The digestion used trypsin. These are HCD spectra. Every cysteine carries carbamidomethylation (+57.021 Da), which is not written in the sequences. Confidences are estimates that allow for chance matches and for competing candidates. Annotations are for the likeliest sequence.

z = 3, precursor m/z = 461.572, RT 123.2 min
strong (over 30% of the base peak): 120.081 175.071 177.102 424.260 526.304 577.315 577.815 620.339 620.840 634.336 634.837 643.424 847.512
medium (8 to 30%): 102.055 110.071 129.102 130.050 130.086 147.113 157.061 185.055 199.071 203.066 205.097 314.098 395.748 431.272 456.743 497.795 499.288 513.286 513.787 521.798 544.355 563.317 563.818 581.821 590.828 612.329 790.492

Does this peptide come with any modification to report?
None.

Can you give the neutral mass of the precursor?
Using (m/z − 1.00728) × 3, the mass is 1381.694 Da.

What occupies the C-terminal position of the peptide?
Lysine [K].

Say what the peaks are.
| m/z | ion |
|---|---|
| 120.081 | imm(F) |
| 634.336 | y12^2+ |
| 175.071 | a2 |
| 526.304 | y10^2+ |
| 424.260 | y8^2+ |
| 177.102 | internal GF-CO |
| 847.512 | y8 |
| 643.424 | y6 |
| 544.355 | y5 |
| 102.055 | imm(E) |
| 203.066 | b2 |
| 581.821 | y11-H2O^2+ |
| 497.795 | y9^2+ |
| 205.097 | internal GF |
| 147.113 | y1 |
| 185.055 | b2-H2O |
| 590.828 | y11^2+ |
| 790.492 | y7 |
| 130.086 | y1-NH3 |
| 129.102 | y1-H2O |
| 395.748 | y7^2+ |
| 314.098 | b3-H2O |
| 431.272 | y4 |

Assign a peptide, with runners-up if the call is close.
DSEGFGFVLRGAK
Chance of being right: 99%